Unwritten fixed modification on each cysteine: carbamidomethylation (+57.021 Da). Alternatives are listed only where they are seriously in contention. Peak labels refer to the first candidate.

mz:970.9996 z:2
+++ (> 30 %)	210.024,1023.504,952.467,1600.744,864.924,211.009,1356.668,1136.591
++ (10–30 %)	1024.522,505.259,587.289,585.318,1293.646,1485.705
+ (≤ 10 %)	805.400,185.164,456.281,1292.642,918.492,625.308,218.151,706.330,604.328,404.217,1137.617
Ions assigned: 1023.504 [y10+] | 952.467 [y9+] | 1600.744 [y15+] | 864.924 [y16++] | 1356.668 [y13+] | 1136.591 [y11+] | 505.259 [y5+] | 585.318 [b5+] | 1485.705 [y14+] | 805.400 [b7+] | 185.164 [a2+] | 456.281 [b4+] | 918.492 [b8+] | 625.308 [b6-NH3+] | 218.151 [y2+] | 604.328 [y6+] | 404.217 [y4+]
ID: VLKDEGYIAGYQVTADAK
How sure: 0.80
Not ruled out: VLKDEGYIAGYQVTGEAK - 0.10
The fragments do not clearly separate these candidates.
Neutral mass: 1939.985 Da

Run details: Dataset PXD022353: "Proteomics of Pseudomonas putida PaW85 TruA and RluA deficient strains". In terms of species, the sample is from Pseudomonas putida KT2440. Conditions of this sample: strain: PaW85 (KT2440 isogenic); material: whole cells; genotype: truA deletion; medium: M9 glucose + casamino acids; time: mid-log phase. Protease for the digest: trypsin. Analysis was carried out on LTQ Orbitrap XL.